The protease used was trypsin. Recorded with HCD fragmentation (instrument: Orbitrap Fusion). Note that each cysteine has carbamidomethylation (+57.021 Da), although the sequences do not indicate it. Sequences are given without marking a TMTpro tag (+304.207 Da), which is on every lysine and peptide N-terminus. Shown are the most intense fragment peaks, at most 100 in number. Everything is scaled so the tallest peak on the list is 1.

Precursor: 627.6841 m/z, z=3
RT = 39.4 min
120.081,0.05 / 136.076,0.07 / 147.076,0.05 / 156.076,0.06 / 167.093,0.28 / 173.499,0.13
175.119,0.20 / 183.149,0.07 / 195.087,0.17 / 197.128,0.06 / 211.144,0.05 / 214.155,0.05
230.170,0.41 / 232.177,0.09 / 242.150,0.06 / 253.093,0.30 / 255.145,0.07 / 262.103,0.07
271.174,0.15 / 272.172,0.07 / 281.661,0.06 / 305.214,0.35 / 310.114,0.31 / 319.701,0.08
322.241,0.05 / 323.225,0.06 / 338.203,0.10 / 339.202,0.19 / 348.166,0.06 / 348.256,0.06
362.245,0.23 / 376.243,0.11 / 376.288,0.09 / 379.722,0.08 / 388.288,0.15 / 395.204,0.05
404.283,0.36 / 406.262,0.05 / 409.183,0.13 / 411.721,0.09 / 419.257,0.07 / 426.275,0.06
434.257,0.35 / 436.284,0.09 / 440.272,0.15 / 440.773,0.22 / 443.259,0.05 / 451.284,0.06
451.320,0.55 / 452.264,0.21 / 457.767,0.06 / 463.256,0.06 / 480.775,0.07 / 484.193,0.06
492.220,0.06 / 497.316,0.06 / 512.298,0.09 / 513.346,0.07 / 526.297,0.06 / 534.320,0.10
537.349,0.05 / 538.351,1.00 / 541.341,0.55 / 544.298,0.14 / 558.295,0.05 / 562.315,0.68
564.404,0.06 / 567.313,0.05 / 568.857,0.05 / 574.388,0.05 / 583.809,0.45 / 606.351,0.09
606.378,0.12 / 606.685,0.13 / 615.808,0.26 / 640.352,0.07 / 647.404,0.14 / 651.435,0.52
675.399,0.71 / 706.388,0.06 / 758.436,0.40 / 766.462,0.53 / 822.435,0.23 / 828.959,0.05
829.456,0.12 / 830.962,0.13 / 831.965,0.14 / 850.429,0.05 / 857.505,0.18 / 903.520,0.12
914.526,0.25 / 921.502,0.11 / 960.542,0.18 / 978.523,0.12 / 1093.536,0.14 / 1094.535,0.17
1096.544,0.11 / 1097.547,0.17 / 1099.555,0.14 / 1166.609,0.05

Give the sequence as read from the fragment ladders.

The uncharged mass of the precursor at m/z 627.6841 (3+) is 1880.030 Da.

y ladder, starting at 19.018 for water plus a proton, read from the C-terminus:
y1 451.320: +432.302 = K(+304.21)
y2 538.351: +87.031 = S
y3 651.435: +113.084 = L/I
y4 766.462: +115.027 = D
y5 903.520: +137.058 = H
y6 960.542: +57.022 = G
Final y -> MH+: 920.50 = residues not identified by this step

b ions, from the N-terminus, starting at a proton (1.007):
b1 434.257: +433.250 = E with the terminal +304.21
b2 562.315: +128.058 = Q
b3 675.399: +113.084 = L/I
b4 822.435: +147.036 = M(+15.99)
b5 921.502: +99.067 = V
b6 978.523: +57.021 = G

Match: EQLM(+15.99)VGHDISK, calculated mass 1880.032 Da. Note that the steps do not separate L from I.

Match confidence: 0.99
Fragment matches: whole tag = 305.214, internal GHD = 310.114, a1 = 406.262, internal VGHD = 409.183, b1 = 434.257, y5-18(2+) = 443.259, y1 = 451.320, y5(2+) = 452.264, y6(2+) = 480.775, a2 = 534.320, y2 = 538.351, b7(2+) = 558.295, b2 = 562.315, parent-64(3+) = 606.351, parent-64(3+) M+1 = 606.685, b8(2+) = 615.808, a3 = 647.404, y3 = 651.435, b3 = 675.399, b4-64 = 758.436, y4 = 766.462, b4 = 822.435, b5-64 = 857.505, y5 = 903.520, b6-64 = 914.526, b5 = 921.502, y6 = 960.542, b6 = 978.523, b8-64 = 1166.609